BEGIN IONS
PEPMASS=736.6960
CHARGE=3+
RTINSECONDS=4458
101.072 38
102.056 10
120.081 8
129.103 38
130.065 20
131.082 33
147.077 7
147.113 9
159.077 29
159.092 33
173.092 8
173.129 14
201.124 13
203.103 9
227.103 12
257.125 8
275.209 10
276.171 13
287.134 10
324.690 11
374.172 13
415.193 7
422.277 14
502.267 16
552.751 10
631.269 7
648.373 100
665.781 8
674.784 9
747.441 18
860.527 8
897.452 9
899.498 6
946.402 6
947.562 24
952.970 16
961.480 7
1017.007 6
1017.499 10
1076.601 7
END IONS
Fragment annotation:
y(1): 147.113
y(2): 275.209
y(3): 422.277
y(5): 648.373
y(5)^2+: 324.690
y(6): 747.441
y(7): 860.527
y(8): 947.562
y(9): 1076.601
y(14)^2+: 897.452
y(15)^2+: 961.480
b(2): 159.077
b(3): 287.134
b(4): 415.193
b(8): 946.402
b(10)^2+: 631.269
b(11)^2+: 674.784
y(1)-H2O: 129.103
y(15)-NH3^2+: 952.970
b(11)-H2O^2+: 665.781
a(2): 131.082
int. SL-CO: 173.129
int. SL: 201.124
int. PE: 227.103
int. QQ: 257.125
int. FK: 276.171
int. PEF: 374.172
int. PEFK: 502.267
immonium Q: 101.072
immonium E: 102.056
immonium F: 120.081
immonium W: 159.092
ID: SAQQC[+57.0215]QDKWESLVPEFKK (prob. 99%)
Elemental formula: C97H150N26O31S; Calculated mass: 2207.0681 Da; Precursor mass error: -0.9 ppm; Explained intensity: 88%; Cleavages seen: 12 of 17; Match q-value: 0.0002; Observed mass: 2207.066 Da

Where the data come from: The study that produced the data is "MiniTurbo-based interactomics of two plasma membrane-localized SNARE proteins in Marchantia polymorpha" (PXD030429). Organism(s): Marchantia polymorpha. The protein sample was treated with trypsin for digestion. Fragment spectra were generated by HCD and measured on Q Exactive.